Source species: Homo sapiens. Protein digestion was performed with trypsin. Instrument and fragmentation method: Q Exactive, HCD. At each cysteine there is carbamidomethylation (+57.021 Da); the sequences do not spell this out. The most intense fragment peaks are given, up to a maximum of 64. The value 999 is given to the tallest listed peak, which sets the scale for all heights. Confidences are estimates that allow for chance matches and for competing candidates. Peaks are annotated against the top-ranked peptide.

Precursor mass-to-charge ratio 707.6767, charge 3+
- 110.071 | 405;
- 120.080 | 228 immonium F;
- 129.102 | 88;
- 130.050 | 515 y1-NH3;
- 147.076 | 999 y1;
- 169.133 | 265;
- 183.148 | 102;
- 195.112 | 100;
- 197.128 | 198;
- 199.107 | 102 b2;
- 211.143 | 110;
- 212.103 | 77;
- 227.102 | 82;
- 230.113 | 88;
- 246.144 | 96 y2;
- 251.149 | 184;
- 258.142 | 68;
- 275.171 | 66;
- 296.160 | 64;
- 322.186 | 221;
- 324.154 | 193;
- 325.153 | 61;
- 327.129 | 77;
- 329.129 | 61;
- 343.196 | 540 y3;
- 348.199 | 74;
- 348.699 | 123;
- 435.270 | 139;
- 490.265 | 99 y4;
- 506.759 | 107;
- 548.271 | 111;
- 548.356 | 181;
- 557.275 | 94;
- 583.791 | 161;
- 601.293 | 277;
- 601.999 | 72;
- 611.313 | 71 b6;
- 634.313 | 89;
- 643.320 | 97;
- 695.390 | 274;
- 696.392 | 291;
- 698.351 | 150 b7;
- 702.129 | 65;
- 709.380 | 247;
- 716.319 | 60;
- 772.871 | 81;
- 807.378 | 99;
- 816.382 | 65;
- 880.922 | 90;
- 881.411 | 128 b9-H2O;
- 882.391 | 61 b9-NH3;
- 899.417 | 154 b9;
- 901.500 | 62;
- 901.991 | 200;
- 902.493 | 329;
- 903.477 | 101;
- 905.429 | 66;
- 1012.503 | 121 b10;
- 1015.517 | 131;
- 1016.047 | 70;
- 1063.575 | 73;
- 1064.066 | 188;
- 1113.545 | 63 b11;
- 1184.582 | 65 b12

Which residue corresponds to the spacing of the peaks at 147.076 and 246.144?
The gap is 99.068, which matches valine (V), residue mass 99.068.

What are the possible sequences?
- TPVANQSSNLTATQMSFPVQ	almost certain

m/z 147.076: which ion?
m/z 147.076 is identified as y1, representing the last residue (Q), charge 1+.

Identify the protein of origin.
AT-rich interactive domain-containing protein 2 (ARID2, Q68CP9), residues 653 to 672.